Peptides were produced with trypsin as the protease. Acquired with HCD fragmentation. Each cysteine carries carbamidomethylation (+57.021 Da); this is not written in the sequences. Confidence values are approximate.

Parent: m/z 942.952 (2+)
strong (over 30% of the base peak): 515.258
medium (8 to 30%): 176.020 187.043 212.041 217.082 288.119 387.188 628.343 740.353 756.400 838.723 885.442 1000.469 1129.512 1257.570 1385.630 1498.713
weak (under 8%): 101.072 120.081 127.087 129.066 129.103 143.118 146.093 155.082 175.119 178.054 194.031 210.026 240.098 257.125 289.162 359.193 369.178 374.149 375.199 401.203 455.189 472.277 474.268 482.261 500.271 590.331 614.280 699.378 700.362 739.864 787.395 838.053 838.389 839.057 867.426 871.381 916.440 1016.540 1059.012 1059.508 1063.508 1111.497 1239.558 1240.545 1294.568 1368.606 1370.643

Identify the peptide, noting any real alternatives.
SEAVLQQEDEGALPENR
Confidence: secure

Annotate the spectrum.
[(515.258, "y4"), (288.119, "b3"), (1257.570, "b12"), (387.188, "b4"), (628.343, "y5"), (1129.512, "b10"), (1498.713, "y13"), (1385.630, "y12"), (217.082, "b2"), (359.193, "a4"), (289.162, "y2"), (175.119, "y1"), (500.271, "b5"), (1368.606, "y12-NH3"), (1240.545, "b12-NH3"), (257.125, "int(QQ)"), (482.261, "b5-H2O"), (1239.558, "b12-H2O"), (699.378, "y6"), (472.277, "a5"), (1370.643, "b13"), (129.066, "int(GA)"), (369.178, "b4-H2O"), (1111.497, "b10-H2O"), (867.426, "b8-H2O"), (101.072, "Q immonium")]

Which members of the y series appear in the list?
y1, y2, y4, y5, y6, y12 and y13.